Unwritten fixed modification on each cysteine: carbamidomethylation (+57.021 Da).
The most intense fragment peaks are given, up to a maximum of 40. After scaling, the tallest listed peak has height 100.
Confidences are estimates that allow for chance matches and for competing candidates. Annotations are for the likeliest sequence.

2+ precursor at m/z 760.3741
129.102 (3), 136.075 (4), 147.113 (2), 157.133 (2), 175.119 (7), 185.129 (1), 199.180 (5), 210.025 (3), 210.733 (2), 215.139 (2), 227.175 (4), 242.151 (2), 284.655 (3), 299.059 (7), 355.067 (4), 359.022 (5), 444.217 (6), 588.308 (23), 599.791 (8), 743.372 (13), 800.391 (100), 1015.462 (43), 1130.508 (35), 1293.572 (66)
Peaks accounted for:
y1 +R	175.119
y6	588.308
y8 +PD	800.391
y12	1130.508
y13 +Y	1293.572
b2 +LL	227.175
a2	199.180
imm(Y)	136.075
Best hit: LLYDGSAPDSPASAR - 90%
Formula: C65H102N18O24 | Error: +1.5 ppm | Explained intensity: 70% | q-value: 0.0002 | Measured neutral mass: 1518.734 Da | Stretches of unproven order: D4-A7, P8-D9, S10-A14

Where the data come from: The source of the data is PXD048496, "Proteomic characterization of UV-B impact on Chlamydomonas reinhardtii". The sample is from Chlamydomonas reinhardtii. Recorded for this sample: material: cells, membrane-enriched pellet; treatment: UV-B; time: 16 h; medium: High Salt Medium. Digested with trypsin. The instrument was Q Exactive HF.